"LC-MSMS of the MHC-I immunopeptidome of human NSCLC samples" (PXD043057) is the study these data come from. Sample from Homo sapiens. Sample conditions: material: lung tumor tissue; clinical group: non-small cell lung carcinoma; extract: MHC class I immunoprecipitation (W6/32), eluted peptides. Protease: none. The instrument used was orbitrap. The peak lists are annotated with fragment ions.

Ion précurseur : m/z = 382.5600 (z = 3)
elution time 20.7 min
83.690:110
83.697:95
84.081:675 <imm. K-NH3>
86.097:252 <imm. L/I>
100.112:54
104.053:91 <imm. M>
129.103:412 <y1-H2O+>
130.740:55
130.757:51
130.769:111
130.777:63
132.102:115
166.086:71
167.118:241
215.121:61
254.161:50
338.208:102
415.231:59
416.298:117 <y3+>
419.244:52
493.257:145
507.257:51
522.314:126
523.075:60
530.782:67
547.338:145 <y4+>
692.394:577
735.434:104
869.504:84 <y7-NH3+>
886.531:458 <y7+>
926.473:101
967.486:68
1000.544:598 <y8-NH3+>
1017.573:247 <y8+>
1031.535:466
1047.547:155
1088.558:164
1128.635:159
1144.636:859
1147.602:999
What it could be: {"KMPNKMIRK": 0.99}
Elemental formula: C49H92N16O11S2; Monoisotopic mass: 1144.6573 Da; Bond coverage: 4 of 8; Protein match: Serine/threonine-protein kinase PRP4 homolog (PRP4K, Q13523); Species: Homo sapiens; Precursor neutral mass: 1144.658 Da; Stretches of unproven order: P3-K5, I7-K9